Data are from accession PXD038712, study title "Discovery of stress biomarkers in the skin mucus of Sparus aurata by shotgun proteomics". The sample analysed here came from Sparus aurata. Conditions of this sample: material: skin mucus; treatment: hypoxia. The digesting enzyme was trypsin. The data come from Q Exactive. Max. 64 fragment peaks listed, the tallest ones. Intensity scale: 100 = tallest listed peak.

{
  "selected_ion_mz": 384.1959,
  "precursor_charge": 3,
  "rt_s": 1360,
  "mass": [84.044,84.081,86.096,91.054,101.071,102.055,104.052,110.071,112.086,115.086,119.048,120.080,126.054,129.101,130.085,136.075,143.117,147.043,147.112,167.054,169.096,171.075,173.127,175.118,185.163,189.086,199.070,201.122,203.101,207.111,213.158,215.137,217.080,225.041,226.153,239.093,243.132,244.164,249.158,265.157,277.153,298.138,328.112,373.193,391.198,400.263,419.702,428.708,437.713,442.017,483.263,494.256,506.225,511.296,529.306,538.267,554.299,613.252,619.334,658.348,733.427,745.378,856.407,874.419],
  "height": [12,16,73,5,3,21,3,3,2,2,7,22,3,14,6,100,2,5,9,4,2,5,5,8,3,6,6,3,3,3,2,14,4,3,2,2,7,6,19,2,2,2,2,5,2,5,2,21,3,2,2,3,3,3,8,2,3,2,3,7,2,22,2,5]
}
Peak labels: 84.044 imm(E-H2O), 84.081 imm(K-NH3), 86.096 imm(L/I), 102.055 imm(E), 112.086 imm(R-NH3), 129.101 y(1)-H2O, 130.085 y(1)-NH3, 136.075 imm(Y), 147.112 y(1), 189.086 internal ES-CO, 199.070 internal ES-H2O, 215.137 internal LE-CO, 217.080 internal ES, 226.153 y(2)-H2O, 243.132 internal LE, 244.164 y(2), 249.158 a(2), 265.157 y(4) 2+, 277.153 b(2), 373.193 y(6) 2+, 400.263 y(3), 428.708 y(7)-H2O 2+, 437.713 y(7) 2+, 494.256 y(8) 2+, 511.296 y(4)-H2O, 529.306 y(4), 658.348 y(5), 745.378 y(6), 856.407 y(7)-H2O, 874.419 y(7)
Ranking:
1. YLESEERPK (near certain, 99%)
Modified residues: none
Formula: C50H79N13O18
Calculated mass: 1149.5666 Da
Mass error: -0.6 ppm
Share of listed intensity explained: 76%
Protein: Heat shock protein 4a (HSPA4, A0A671TS18)
Taxon: Sparus aurata
Order not fixed by the main ion series: none